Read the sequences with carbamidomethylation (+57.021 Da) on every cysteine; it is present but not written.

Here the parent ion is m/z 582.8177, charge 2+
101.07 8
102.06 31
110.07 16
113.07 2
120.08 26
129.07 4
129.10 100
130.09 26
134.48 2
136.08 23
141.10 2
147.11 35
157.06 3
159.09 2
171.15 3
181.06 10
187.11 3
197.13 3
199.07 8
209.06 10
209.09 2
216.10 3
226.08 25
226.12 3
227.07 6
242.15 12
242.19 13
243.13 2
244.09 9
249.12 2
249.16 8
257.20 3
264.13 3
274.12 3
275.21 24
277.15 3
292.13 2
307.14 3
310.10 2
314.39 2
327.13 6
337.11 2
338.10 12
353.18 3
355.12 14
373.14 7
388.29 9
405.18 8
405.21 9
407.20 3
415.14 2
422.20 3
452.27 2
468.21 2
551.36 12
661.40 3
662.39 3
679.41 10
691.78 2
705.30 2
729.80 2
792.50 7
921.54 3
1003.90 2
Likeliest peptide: ENELQYLKK
Confidence: 0.99
Lower-ranked matches: none close
Mods: none
Calculated mass: 1163.6186 Da
Error: +1.9 ppm
Share of listed intensity explained: 72%
Cleavages seen: 7 of 8
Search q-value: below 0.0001
Protein match: TRIO and F-actin-binding protein (Triobp, Q99KW3)
Explained peaks: imm Q at 101.07; a(1) at 102.06; y(1)-H2O at 129.10; y(1)-NH3 at 130.09; imm Y at 136.08; y(1) at 147.11; a(2) at 216.10; b(2)-H2O at 226.08; b(2)-NH3 at 227.07; internal LQ at 242.15; internal LK at 242.19; internal EL at 243.13; b(2) at 244.09; internal YL-CO at 249.16; y(2)-H2O at 257.20; internal QY-CO at 264.13; y(2) at 275.21; internal YL at 277.15; internal QY at 292.13; b(3)-H2O at 355.12; b(3) at 373.14; y(3) at 388.29; internal LQY at 405.21; y(7)-H2O²⁺ at 452.27; b(4)-H2O at 468.21; y(4) at 551.36; y(5)-NH3 at 662.39; y(5) at 679.41; y(6) at 792.50; y(7) at 921.54

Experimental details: This one is from Mus musculus. The sample: fraction: SAX fraction pH 3. Peptides were generated by digestion with trypsin. For these spectra the fragmentation method was HCD.